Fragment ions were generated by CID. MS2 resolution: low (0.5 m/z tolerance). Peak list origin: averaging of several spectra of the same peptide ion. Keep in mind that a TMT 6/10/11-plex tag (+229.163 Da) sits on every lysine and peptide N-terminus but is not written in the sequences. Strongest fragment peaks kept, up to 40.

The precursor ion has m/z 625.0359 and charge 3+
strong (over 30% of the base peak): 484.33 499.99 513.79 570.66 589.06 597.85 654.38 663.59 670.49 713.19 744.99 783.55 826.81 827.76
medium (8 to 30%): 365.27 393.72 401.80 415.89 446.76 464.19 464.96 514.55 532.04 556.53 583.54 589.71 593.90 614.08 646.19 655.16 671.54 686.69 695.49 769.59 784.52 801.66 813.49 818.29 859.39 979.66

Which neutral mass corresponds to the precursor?
Computed: 1872.086 Da. Method: (m/z − 1.00728) × 3.

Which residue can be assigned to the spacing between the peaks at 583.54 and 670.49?
For a gap of 86.95, the match is serine (S), with residue mass 87.03.

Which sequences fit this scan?
#1 YRPTM(ox)PVLSVVIPR, 99%

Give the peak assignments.
365.27 = a1, 484.33 = y4, 583.54 = y5, 646.19 = b9^2+, 670.49 = y6, 671.54 = y6 iso1, 695.49 = b10^2+, 744.99 = b11^2+, 783.55 = y7, 784.52 = y7 iso1, 801.66 = b12^2+, 979.66 = y9

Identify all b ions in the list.
b9, b10, b11 and b12.

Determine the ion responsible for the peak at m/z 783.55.
The peak at m/z 783.55 is assigned to y7, which represents the last 7 residues (LSVVIPR), charge 1+.